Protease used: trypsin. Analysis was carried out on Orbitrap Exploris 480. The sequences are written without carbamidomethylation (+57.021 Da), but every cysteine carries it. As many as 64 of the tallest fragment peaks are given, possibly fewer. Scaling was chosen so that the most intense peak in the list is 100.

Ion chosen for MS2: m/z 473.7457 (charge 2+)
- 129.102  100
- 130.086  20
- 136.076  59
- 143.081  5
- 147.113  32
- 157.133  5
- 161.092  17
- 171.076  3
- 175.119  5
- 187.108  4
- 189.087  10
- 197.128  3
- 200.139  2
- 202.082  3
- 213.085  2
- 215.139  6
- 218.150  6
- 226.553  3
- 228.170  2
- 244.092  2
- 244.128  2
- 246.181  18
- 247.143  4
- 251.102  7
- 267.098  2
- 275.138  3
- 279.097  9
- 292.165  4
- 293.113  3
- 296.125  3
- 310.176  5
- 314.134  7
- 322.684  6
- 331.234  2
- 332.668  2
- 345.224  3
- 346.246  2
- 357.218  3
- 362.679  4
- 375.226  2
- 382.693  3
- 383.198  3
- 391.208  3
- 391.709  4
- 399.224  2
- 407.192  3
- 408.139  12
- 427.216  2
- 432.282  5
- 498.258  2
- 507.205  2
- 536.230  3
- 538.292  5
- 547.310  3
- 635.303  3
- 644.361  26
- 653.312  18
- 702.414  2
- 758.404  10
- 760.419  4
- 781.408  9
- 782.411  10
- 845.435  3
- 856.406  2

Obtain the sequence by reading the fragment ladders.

The precursor is at m/z 473.7457, its charge is 2+, and its neutral mass is 945.477 Da.

y ladder (C-terminus first), start = water + proton (19.018):
y1 147.113: +128.095 = K
y2 218.150: +71.037 = A
y3 331.234: +113.084 = L/I
y4 432.282: +101.048 = T
y5 547.310: +115.028 = D
y6 644.361: +97.051 = P
y7 758.404: +114.043 = N
y8 845.435: +87.031 = S
Going from the last y ion to the whole peptide (MH+): 101.05 = T

The matched peptide reads TSNPDTIAK and has a calculated mass of 945.477 Da. Telling L from I takes more than these masses.

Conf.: 99%
Identified fragments: y1 (147.113) | y2 (218.150) | y3 (331.234) | y4 (432.282) | y5 (547.310) | y6 (644.361) | y6 2+ (322.684) | y7 (758.404) | y8 (845.435) | b2 (189.087) | y1-H2O (129.102) | y1-NH3 (130.086) | y2-H2O (200.139) | b2-H2O (171.076) | a2 (161.092) | a3 (275.138) | internal-PDT-H2O (296.125) | internal-PDT (314.134) | internal-PDTI (427.216) | internal-PDTIA (498.258)